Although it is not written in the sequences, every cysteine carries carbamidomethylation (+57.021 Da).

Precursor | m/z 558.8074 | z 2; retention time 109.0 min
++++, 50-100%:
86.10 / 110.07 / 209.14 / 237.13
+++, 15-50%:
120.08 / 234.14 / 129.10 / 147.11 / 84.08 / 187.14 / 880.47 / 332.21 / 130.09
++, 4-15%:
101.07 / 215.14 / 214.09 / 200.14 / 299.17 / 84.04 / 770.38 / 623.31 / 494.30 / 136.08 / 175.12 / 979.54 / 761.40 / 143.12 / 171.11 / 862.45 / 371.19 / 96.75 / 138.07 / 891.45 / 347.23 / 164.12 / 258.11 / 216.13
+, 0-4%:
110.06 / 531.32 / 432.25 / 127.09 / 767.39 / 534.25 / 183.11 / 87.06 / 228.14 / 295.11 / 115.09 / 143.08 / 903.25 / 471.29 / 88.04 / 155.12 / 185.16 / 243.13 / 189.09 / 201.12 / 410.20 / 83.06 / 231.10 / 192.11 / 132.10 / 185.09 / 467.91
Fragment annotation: 147.11 -> y1 +K; 234.14 -> y2 +S; 347.23 -> y3 +I; 494.30 -> y4 +F; 767.39 -> y7 +TGD; 880.47 -> y8 +L; 979.54 -> y9 +V; 237.13 -> b2 +HV; 623.31 -> b6; 770.38 -> b7 +F; 129.10 -> y1-H2O; 130.09 -> y1-NH3; 216.13 -> y2-H2O; 332.21 -> b3-H2O; 209.14 -> a2; 183.11 -> int. IS-H2O; 187.14 -> int. LT-CO; 201.12 -> int. IS; 215.14 -> int. LT; 84.08 -> immonium K-NH3; 86.10 -> immonium L/I; 88.04 -> immonium D; 110.07 -> immonium H; 120.08 -> immonium F
Peptide call: HVLTGDFISK
Confidence: 0.99
Elemental formula: C51H81N13O15
Intensity explained: 75%
Backbone bonds with an ion: 7 of 9
Residues the ladder does not order: T4-D6

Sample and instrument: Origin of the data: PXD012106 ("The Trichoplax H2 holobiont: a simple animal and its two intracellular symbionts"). Sample: Trichoplax sp. H2. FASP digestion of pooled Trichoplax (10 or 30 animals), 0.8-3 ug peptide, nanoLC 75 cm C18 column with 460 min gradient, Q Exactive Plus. The digest was prepared with trypsin. Tandem mass spectra were obtained by HCD.